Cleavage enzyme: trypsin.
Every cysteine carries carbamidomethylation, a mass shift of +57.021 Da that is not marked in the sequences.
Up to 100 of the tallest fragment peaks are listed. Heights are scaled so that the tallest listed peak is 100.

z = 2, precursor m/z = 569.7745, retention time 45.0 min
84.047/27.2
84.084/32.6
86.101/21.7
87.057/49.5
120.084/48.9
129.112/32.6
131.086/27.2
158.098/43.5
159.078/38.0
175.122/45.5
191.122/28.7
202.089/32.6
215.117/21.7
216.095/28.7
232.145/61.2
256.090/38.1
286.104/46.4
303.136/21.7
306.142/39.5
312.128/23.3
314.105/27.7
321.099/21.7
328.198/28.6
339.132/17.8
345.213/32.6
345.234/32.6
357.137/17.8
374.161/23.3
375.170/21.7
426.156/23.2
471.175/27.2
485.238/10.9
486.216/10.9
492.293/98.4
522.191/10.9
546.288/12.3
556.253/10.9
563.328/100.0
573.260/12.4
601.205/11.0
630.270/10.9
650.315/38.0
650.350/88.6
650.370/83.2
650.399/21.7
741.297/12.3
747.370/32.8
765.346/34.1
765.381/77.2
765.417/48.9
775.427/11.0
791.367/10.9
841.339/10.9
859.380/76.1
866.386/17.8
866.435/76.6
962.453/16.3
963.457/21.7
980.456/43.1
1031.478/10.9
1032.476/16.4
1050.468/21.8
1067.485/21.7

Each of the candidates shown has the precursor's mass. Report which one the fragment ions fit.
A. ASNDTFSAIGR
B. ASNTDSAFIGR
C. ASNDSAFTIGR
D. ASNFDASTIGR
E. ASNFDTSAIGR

B - ASNTDSAFIGR. Matched b and y ions per candidate: 4 for A, 8 for B, 3 for C, 3 for D and 3 for E.

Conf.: 0.99
Marked peaks: 175.122 is y1, 492.293 is y4, 563.328 is y5, 650.370 is y6, 765.381 is y7, 866.435 is y8, 159.078 is b2, 374.161 is b4, 215.117 is y2-NH3, 328.198 is y3-NH3, 747.370 is y7-H2O, 962.453 is y9-H2O, 963.457 is y9-NH3, 1050.468 is y10-NH3, 256.090 is b3-NH3, 357.137 is b4-NH3, 471.175 is b5-H2O, 306.142 is int SAF, 129.112 is R immonium